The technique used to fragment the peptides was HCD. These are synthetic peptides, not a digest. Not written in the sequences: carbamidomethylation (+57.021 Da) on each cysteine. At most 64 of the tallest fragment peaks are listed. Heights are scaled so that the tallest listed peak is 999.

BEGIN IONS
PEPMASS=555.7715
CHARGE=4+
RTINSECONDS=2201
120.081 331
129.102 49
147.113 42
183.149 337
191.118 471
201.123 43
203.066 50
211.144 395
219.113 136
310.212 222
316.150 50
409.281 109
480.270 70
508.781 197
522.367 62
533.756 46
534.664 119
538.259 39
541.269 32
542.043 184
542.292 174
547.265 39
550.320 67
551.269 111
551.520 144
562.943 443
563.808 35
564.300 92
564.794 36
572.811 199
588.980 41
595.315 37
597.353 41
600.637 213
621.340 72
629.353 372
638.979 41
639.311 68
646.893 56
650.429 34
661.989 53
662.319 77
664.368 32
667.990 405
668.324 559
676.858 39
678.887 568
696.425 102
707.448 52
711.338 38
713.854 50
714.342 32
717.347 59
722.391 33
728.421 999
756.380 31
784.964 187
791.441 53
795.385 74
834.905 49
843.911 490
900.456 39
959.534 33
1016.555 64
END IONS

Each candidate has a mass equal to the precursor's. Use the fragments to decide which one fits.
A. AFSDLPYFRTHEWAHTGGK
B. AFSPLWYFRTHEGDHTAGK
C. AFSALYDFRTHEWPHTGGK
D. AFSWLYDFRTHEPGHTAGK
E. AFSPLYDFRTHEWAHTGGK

A
Matched b and y ion counts: 12 for A, 4 for B, 4 for C, 4 for D and 7 for E.

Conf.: secure
What each peak is: immonium F (120.081); y1-H2O (129.102); y1 (147.113); a2 (191.118); b2 (219.113); internal-SDL (316.150); precursor-H2O++++ (551.269); precursor-NH3++++ (551.520); y14+++ (562.943); y15+++ (600.637); y16+++ (638.979); y16+++ M+1 (639.311); y17+++ (667.990); b11++ (668.324); y12++ (713.854); y7 (756.380); y13++ (795.385); y14-H2O++ (834.905); y14++ (843.911); y15++ (900.456)